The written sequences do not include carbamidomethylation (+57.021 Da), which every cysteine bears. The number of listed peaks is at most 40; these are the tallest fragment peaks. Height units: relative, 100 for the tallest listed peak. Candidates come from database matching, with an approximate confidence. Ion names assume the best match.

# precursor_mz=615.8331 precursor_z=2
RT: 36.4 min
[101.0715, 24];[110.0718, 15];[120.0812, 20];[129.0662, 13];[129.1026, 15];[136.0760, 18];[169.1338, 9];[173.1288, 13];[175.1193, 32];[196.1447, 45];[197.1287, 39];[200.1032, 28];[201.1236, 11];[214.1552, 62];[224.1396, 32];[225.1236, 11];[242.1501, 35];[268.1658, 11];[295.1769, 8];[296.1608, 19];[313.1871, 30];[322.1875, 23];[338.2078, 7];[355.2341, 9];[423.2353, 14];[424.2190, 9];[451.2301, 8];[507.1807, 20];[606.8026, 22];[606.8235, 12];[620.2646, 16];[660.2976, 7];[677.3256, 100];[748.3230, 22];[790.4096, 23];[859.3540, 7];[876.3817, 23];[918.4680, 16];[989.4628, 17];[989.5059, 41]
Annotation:
175.12: y1 +R
322.19: y2 +F
451.23: y3 +Q[+0.9840]
677.33: y5 +PE
790.41: y6 +I
918.47: y7 +Q
989.51: y8 +A
242.15: b2 +QL
313.19: b3 +A
660.30: y5-NH3
224.14: b2-H2O
225.12: b2-NH3
295.18: b3-H2O
296.16: b3-NH3
423.24: b4-H2O
424.22: b4-NH3
101.07: a1
214.16: a2
606.82: precursor-H2O++
200.10: int. AQ
120.08: imm F
Putative peptide: QLAQIPEQ[+0.9840]FR
Confidence: very high
Not ruled out: n/a
Chemical formula: C55H87N15O17
Calculated monoisotopic mass: 1229.6404 Da
Cleavages seen: 7 of 9
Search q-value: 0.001

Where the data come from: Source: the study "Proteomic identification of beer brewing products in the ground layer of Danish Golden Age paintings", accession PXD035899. Conditions of this sample: material: painting ground layer (canvas). The peptides result from digestion with trypsin. Instrument = Q Exactive HF; fragmentation = HCD.